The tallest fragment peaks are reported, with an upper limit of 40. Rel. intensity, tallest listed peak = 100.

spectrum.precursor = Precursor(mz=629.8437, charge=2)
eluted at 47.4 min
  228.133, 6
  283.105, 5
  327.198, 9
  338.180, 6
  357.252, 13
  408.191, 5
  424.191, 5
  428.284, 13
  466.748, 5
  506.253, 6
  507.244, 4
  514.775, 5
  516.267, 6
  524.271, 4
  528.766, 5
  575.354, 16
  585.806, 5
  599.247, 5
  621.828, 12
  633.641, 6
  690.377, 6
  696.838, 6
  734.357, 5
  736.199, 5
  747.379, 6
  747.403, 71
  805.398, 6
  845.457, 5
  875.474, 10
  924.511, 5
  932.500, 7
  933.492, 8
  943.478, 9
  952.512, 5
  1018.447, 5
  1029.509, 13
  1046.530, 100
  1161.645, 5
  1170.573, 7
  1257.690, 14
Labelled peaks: 228.13 -> int IN, 327.20 -> b3, 357.25 -> y3, 428.28 -> y4, 466.75 -> y9(2+), 575.35 -> y5, 690.38 -> y6, 747.40 -> y7, 875.47 -> y8, 932.50 -> y9, 1029.51 -> y10-NH3, 1046.53 -> y10
Peptide call: VINGQGDFAPLK [very strong]
Chemical formula: C57H91N15O17; Calculated monoisotopic mass: 1257.6717 Da; Error: +0.9 ppm; Matched intensity: 61%; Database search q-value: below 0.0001; Stretches of unproven order: V1-I2, P10-K12

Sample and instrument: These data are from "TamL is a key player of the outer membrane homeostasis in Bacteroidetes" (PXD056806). In terms of species, the sample is from Flavobacterium johnsoniae. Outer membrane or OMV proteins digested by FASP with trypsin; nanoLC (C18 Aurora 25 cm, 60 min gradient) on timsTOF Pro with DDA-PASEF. Experimental condition: medium: CYE medium. Proteolytic enzyme: trypsin. Note that the instrument was timsTOF Pro.